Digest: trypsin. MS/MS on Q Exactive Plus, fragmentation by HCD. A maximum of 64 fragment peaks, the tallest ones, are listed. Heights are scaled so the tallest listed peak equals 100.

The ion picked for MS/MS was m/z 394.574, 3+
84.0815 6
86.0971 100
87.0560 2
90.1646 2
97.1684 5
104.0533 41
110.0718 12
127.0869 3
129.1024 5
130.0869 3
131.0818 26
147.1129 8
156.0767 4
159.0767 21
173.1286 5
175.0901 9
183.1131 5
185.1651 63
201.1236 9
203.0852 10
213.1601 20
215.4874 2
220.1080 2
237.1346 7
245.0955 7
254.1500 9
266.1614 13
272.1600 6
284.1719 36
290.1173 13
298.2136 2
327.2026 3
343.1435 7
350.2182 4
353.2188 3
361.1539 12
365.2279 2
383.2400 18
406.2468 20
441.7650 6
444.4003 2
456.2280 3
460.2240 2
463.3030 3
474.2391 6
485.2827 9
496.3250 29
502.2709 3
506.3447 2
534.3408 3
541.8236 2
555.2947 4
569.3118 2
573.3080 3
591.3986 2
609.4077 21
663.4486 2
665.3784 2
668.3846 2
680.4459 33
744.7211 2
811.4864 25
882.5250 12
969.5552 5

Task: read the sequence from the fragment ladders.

The 3+ precursor at m/z 394.574 corresponds to a neutral mass of 1180.700 Da.

y-ion ladder, read starting at the C-terminus, from H2O plus a proton (19.018):
y1 147.1129: +128.0951 = K
y2 284.1719: +137.0590 = H
y3 383.2400: +99.0681 = V
y4 496.3250: +113.0850 = L/I
y5 609.4077: +113.0827 = L/I
y6 680.4459: +71.0382 = A
y7 811.4864: +131.0405 = M
y8 882.5250: +71.0386 = A
y9 969.5552: +87.0302 = S
Taking the last y ion from MH+ leaves 212.15 = tentatively L/I + V, order unknown

b ladder from the N-terminus, baseline proton = 1.007:
b2 213.1601: +212.1528 = tentatively L/I + V, order unknown
b? 502.2709: +289.1108 = a gap (residues unknown)
b? 573.3080: +71.0371 = A

Putting the steps together: {212.1528}SAMALLVHK. This is not a full sequence. Any L could be I.

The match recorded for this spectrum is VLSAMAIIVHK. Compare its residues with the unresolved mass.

- VL: calculated 212.152, observed 212.1528
The whole peptide comes to 1180.700 Da, against 1180.700 measured.

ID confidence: 0.99
Fragment ions: Imm-K-NH3 84.08; Imm-L/I 86.10; Imm-M 104.05; Imm-H 110.07; y(1)-H2O 129.10; y(1)-NH3 130.09; internal-SA-CO 131.08; y(1) 147.11; internal-SA 159.08; internal-LS-CO 173.13; internal-AM-CO 175.09; internal-LS-H2O 183.11; a(2) 185.17; internal-LS 201.12; internal-AM 203.09; b(2) 213.16; internal-VH 237.13; internal-LSA-H2O 254.15; y(2)-H2O 266.16; internal-LSA 272.16; y(2) 284.17; internal-SAM 290.12; internal-AII 298.21; internal-IVH 350.22; b(4)-H2O 353.22; internal-SAMA 361.15; y(3)-H2O 365.23; y(3) 383.24; y(7)++ 406.25; y(8)++ 441.77; internal-IIVH 463.30; y(9)++ 485.28; y(4) 496.33; b(5) 502.27; y(10)++ 541.82; b(6)-H2O 555.29; b(6) 573.31; y(5) 609.41; b(7)-H2O 668.38; y(6) 680.45; y(7) 811.49; y(8) 882.53; y(9) 969.56